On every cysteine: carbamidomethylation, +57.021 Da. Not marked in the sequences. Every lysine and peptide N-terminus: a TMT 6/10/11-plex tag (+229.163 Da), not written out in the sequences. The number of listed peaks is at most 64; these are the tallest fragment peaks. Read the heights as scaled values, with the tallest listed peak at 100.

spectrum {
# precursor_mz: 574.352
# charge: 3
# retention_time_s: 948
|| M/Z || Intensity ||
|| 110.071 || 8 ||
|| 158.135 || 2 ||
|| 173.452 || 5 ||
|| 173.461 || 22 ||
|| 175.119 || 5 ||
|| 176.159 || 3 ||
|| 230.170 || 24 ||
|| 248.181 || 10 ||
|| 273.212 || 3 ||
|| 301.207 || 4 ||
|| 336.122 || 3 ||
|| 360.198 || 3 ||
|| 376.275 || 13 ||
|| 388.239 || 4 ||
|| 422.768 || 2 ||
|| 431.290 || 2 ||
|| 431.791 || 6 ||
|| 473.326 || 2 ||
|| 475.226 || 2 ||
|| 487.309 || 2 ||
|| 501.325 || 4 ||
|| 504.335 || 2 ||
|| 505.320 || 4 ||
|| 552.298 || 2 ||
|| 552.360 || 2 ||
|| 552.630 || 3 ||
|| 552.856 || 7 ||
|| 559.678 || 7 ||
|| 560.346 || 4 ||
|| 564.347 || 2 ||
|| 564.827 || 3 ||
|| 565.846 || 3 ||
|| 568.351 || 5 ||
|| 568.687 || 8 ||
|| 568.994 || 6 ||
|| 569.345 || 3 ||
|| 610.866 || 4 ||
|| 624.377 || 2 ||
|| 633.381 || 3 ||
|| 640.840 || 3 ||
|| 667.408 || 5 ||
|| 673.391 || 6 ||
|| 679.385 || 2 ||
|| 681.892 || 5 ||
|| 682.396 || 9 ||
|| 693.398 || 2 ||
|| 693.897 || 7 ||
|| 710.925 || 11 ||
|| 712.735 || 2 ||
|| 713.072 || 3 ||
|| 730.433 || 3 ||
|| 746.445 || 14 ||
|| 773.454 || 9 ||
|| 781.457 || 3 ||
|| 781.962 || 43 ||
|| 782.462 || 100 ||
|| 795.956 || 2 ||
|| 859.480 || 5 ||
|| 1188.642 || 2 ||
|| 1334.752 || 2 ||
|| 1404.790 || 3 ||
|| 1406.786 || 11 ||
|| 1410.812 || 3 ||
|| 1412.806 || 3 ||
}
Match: ASLTQEKEK
Reliability: confident
PTMs: only the fixed ones
Calculated monoisotopic mass: 1720.0339 Da
Matched intensity: 26%
Protein match: NADP-dependent malic enzyme (ME1, P48163)
Protein positions: 345-353
Identified fragments: whole tag at 230.170, a1 at 273.212, b1 at 301.207, y1 at 376.275, b2 at 388.239, y3^2+ at 431.791, a3 at 473.326, y2-H2O at 487.309, b3 at 501.325, y2 at 505.320, y5^2+ at 560.346, precursor-H2O^3+ at 568.351, precursor-H2O^3+ iso1 at 568.687, y6^2+ at 610.866, y7^2+ at 667.408, b8^2+ at 673.391, y8^2+ at 710.925, b5 at 730.433, b6 at 859.480

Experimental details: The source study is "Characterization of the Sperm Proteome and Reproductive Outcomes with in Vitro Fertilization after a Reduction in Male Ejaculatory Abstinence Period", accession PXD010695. Sample source (organism): Homo sapiens. The sample: material: sperm from semen; clinical group: normal. Proteolytic enzyme: trypsin. The instrument in this experiment was Orbitrap Fusion; ions were fragmented by HCD.